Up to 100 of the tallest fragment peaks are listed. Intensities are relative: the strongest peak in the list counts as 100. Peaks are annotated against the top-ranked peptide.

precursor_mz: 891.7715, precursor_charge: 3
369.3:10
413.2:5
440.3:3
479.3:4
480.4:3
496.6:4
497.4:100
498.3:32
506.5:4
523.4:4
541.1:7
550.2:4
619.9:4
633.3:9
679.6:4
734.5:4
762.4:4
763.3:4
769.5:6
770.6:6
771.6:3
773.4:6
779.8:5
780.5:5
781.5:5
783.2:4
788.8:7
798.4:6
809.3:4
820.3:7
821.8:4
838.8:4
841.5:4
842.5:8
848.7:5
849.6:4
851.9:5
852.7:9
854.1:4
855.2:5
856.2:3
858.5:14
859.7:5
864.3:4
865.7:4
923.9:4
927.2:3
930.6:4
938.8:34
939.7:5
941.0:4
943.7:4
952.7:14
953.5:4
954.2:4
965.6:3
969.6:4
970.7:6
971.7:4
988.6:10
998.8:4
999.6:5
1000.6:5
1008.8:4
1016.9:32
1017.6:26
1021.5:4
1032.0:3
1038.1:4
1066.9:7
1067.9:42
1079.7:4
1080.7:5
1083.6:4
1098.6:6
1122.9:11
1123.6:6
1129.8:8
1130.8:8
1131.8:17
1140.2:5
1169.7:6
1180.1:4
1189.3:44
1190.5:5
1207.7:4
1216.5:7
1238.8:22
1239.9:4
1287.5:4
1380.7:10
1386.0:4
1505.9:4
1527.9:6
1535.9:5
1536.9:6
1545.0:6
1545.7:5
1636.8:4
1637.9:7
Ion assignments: 497.4 y4; 938.8 y18^2; 498.3 y4 iso1; 1016.9 y20^2; 952.7 b19^2; 858.5 y25^3; 1122.9 y22-NH3^2; 1129.8 y10; 1169.7 b13; 1098.6 b12; 798.4 b8; 999.6 b11; 413.2 b4; 969.6 y9; 841.5 y8
Candidate: TPVDQTGVSGGVAS[Formyl]FIC[Carbamidomethyl]QATGDPRPK (prob. 0.35)
Precursor neutral mass: 2672.293 Da

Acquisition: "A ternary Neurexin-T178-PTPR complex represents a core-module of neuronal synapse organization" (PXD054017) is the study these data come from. The study's record names Mus musculus and Rattus norvegicus. Recorded for this sample: material: brain membrane fraction; treatment: affinity purification with anti-NRX1-3; method: Orbitrap Elite, CID top10. Digestion was done with trypsin. Fragmentation technique: CID. Fragment m/z values are accurate only to about 0.5.